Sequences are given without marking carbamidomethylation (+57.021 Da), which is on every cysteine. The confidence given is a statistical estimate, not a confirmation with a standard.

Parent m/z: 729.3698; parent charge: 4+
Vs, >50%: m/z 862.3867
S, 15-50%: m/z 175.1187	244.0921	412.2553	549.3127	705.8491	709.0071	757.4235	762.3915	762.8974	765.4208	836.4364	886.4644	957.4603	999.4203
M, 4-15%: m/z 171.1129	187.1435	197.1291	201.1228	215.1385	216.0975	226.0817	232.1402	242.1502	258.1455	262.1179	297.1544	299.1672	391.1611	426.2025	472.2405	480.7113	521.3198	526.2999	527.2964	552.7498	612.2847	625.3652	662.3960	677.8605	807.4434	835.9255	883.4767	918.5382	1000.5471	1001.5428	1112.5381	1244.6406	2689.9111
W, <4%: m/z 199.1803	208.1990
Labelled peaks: 175.1187 y1; 232.1402 y2; 862.3867 y8; 1112.5381 y10; 705.8491 y13 2+; 762.3915 y14 2+; 835.9255 y15 2+; 957.4603 y17 2+; 171.1129 b2; 412.2553 b4; 526.2999 b5; 625.3652 b6; 1001.5428 b10; 1244.6406 b12; 612.2847 y11-NH3 2+; 765.4208 b8-H2O; 216.0975 internal NE-CO; 226.0817 internal NE-H2O; 242.1502 internal LQ; 244.0921 internal NE; 258.1455 internal VAS; 262.1179 internal FN; 391.1611 internal FNE; 762.8974 y14 2+ 13C
Rank 1: VALQNVASAFNEFLGLQLHPSSTEEGR 90%
Mods: none
Explained intensity: 61%
Source protein: Aconitate hydratase A (acnA, Q9I3F5)
Protein's organism: Pseudomonas aeruginosa
Observed mass: 2913.450 Da
Order not shown by the fragments: V1-A2, L3-Q4, A7-F10, N11-E12, G15-Q17, L18-H19, P20-E25

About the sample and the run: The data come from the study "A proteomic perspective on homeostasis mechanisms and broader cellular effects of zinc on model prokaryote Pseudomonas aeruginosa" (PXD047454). Species: Pseudomonas aeruginosa PAO1. Recorded for this sample: material: cells; medium: M9 minimal medium; time: 16 h (mid-log phase). The digestion used trypsin. Acquisition was done on Q Exactive.